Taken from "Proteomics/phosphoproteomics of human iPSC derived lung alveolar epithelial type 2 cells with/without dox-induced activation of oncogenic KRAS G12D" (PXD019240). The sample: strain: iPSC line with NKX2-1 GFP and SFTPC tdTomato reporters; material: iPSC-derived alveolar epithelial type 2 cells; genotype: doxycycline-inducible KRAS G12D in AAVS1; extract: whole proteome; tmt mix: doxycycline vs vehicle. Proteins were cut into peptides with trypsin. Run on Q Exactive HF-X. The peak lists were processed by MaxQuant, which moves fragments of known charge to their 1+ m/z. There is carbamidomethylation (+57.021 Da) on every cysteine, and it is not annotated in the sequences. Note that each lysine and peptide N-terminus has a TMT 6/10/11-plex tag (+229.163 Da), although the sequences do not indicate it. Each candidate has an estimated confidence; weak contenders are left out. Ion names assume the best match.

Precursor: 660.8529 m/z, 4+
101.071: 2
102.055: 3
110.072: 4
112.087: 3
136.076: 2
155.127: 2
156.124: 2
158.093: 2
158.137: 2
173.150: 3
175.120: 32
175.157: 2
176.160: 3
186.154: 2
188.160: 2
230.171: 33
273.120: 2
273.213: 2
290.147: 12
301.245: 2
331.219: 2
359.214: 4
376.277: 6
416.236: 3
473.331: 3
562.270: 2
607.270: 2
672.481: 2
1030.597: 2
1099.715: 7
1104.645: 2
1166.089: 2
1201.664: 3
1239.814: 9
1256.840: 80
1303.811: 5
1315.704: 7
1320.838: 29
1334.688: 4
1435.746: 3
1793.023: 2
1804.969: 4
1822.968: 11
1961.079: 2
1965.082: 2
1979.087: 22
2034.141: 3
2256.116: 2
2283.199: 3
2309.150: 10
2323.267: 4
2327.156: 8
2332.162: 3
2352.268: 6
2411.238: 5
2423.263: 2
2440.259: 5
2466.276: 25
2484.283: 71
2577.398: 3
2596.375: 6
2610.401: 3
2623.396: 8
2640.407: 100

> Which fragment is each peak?
2640.407: precursor, 230.171: intact tag, 175.120: y1, 2466.276: b16, 1979.087: y13, 290.147: y2, 359.214: b1, 1334.688: b8, 2034.141: b12, 112.087: imm R-NH3, 102.055: imm E, 1435.746: b9, 158.093: y1-NH3, 101.071: imm Q, 1793.023: y11, 1961.079: y13-H2O, 273.120: y2-NH3, 331.219: a1, 607.270: y5

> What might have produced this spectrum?
1. ETSDGEKETIQKTSEDR, probability 99%